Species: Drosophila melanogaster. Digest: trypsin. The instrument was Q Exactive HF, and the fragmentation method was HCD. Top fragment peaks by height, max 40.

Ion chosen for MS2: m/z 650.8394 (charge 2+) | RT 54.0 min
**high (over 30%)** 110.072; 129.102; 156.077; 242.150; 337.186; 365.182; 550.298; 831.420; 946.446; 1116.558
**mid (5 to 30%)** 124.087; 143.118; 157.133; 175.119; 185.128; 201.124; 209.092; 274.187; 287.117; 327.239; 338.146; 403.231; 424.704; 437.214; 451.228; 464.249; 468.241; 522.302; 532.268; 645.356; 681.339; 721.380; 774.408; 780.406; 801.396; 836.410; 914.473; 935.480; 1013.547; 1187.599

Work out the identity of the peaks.
175.119,y1+
274.187,y2+
403.231,y3+
532.268,y4+
645.356,y5+
831.420,y7+
946.446,y8+
1116.558,y10+
1187.599,y11+
185.128,b2+
242.150,b3+
157.133,a2+

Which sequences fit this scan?
LAGLN(deam)GELEEVR (confidence 0.99)

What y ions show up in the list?
y1, y2, y3, y4, y5, y7, y8, y10 and y11.